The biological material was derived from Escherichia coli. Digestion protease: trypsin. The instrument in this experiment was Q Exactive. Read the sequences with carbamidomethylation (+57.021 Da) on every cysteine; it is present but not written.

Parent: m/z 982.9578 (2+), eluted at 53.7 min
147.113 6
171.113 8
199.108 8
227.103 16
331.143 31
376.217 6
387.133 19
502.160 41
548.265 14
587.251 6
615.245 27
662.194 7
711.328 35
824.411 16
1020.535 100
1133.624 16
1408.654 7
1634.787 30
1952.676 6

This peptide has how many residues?
It has 17 residues.

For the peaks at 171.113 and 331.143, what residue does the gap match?
For a gap of 160.030, the match is cysteine (C) with carbamidomethylation, with residue mass 160.031.

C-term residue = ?
Lysine (K)

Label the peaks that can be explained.
147.113 y_1, 376.217 y_3, 548.265 y_5, 711.328 y_6, 824.411 y_7, 1020.535 y_9, 1133.624 y_10, 1408.654 y_12, 1634.787 y_14, 171.113 b_2, 331.143 b_3, 199.108 int. PE-CO, 227.103 int. PE, 387.133 int. CPE, 502.160 int. PECD, 615.245 int. PECDI

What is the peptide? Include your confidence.
1. VACPECDIPVIYGDTQK, probability 0.99

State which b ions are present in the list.
b2 and b3.

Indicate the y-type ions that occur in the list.
y1, y3, y5, y6, y7, y9, y10, y12 and y14.